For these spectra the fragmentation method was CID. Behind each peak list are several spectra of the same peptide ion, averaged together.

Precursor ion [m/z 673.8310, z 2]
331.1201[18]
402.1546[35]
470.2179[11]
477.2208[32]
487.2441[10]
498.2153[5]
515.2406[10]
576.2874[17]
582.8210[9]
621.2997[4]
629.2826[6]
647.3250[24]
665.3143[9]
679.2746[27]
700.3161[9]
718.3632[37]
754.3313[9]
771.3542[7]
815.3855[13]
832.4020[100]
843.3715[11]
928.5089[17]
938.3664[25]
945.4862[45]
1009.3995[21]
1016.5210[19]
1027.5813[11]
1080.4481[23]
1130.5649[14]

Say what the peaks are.
b3 at 331.1201, b4 at 402.1546, y4 at 477.2208, a5 at 487.2441, b5-NH3 at 498.2153, b5 at 515.2406, y5 at 576.2874, y12-H2O++ at 621.2997, b6 at 629.2826, y6 at 647.3250, precursor-NH3++ at 665.3143, b7 at 700.3161, y7 at 718.3632, b8-NH3 at 754.3313, b8 at 771.3542, y8-NH3 at 815.3855, y8 at 832.4020, y9 at 945.4862, y10 at 1016.5210, y11 at 1130.5649

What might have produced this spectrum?
- SENAINAAVSENK | confident

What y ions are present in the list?
y4, y5, y6, y7, y8, y9, y10 and y11.